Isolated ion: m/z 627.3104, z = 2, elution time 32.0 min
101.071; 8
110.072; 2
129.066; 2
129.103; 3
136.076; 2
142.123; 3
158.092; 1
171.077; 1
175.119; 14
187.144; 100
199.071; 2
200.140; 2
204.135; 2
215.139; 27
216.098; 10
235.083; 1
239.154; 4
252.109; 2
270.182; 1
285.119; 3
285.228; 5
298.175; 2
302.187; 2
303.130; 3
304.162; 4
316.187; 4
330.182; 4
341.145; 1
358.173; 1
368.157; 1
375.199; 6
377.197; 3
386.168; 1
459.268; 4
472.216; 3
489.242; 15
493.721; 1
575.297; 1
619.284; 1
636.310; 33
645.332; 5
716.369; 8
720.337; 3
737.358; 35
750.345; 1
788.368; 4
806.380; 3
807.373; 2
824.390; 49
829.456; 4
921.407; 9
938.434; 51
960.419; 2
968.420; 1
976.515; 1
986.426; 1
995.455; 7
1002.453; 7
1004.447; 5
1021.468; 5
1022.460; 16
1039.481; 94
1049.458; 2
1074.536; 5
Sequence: TLTNSTFNAER (99%)
Theoretical neutral mass: 1252.6048 Da
Precursor error: +1.2 ppm
Share of listed intensity explained: 81%
Bonds covered: 9 of 10
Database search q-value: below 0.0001
Protein: Uncharacterized protein (FUT82_06750, A0A0B7GW28)
Location: 574-584
Neutral mass: 1252.606 Da
Order not fixed by the main ion series: T1-L2
Peak identities:
y1-NH3: 158.092
y1: 175.119
a2: 187.144
b2: 215.139
internal TN: 216.098
internal TNS-H2O: 285.119
b3-H2O: 298.175
internal TNS: 303.130
y2: 304.162
b3: 316.187
y3-NH3: 358.173
y3: 375.199
y4-NH3: 472.216
y4: 489.242
y5-NH3: 619.284
y5: 636.310
y6-NH3: 720.337
y6: 737.358
y7-H2O: 806.380
y7: 824.390
y8-NH3: 921.407
y8: 938.434
y9-H2O: 1021.468
y9-NH3: 1022.460
y9: 1039.481

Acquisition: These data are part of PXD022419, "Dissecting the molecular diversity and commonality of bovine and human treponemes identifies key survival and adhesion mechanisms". The sample: organism: Treponema phagedenis; material: cell pellet. Protease: trypsin. Measured on Q Exactive.